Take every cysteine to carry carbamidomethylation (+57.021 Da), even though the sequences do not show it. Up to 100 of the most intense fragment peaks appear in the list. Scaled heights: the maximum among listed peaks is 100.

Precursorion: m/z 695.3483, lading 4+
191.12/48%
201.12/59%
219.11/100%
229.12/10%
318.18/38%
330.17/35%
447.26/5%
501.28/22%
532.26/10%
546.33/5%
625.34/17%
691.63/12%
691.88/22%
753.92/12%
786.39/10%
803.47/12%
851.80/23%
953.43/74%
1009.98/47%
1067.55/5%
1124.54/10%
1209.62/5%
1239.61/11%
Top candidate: FAVLTDILGDEDHLGDMDFKVAGTAK
Conf.: 90%
Runners-up: none close
Molecular formula: C123H192N30O41S; Mass error: +2.1 ppm; Share of listed intensity explained: 76%; Protein: Polyribonucleotide nucleotidyltransferase (pnp, Q88DW0); Location: 476-501; Protein's organism: Pseudomonas putida; Residues the ladder does not order: F1-A2, L4-I7, G9-L14, G15-D16, M17-K20, A22-K26
Ions assigned: a(2) = 191.12, y(2)-NH3 = 201.12, b(2) = 219.11, DI internal = 229.12, b(3) = 318.18, LTD internal = 330.17, y(5) = 447.26, y(6) = 546.33, y(8)-H2O = 803.47, y(18)^2+ = 953.43, y(19)^2+ = 1009.98, y(10) = 1067.55, y(12) = 1239.61

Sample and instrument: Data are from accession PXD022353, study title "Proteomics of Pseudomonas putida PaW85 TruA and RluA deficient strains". The sample derives from Pseudomonas putida KT2440. Proteins were cut into peptides with trypsin. MS used: LTQ Orbitrap XL.